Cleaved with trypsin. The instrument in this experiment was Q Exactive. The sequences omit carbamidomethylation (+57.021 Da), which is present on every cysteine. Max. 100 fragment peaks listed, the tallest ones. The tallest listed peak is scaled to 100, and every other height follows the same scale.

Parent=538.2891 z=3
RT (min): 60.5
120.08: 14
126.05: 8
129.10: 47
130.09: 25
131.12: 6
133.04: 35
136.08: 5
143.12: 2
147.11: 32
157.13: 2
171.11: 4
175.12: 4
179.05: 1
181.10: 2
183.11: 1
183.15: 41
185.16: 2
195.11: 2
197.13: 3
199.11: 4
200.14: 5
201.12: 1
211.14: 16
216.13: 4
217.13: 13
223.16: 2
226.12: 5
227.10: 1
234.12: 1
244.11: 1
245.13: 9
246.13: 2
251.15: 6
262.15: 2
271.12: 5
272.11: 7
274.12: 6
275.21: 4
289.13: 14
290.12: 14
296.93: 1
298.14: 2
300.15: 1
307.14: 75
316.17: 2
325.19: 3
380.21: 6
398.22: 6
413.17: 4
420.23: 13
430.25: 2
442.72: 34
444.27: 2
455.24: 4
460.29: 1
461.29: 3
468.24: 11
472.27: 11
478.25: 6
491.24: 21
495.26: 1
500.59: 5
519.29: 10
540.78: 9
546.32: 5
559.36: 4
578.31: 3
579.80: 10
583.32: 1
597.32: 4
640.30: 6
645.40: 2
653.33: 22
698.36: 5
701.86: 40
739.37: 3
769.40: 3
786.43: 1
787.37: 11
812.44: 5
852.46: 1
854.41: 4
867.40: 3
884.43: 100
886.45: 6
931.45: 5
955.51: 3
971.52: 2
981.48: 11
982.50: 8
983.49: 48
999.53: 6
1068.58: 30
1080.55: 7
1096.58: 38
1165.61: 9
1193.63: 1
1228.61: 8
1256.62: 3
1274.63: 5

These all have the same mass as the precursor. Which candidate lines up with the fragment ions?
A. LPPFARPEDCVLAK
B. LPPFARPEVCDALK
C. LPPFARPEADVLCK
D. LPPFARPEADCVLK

C, that is, LPPFARPEADVLCK.

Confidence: confident, 99%
Peak labels: {"F immonium": 120.08, "y1-H2O": 129.10, "y1-NH3": 130.09, "C(cam) immonium": 133.04, "y1": 147.11, "a2": 183.15, "b2": 211.14, "y2-H2O": 289.13, "y2-NH3": 290.12, "int. PEA": 298.14, "y2": 307.14, "int. PFA": 316.17, "int. PEAD": 413.17, "y3": 420.23, "y12^3": 468.24, "int. PFAR": 472.27, "y13^3": 500.59, "y4": 519.29, "y10^2": 579.80, "b11^2": 597.32, "y11^2": 653.33, "int. PFARPE": 698.36, "y12^2": 701.86, "y8": 931.45, "b11": 1193.63}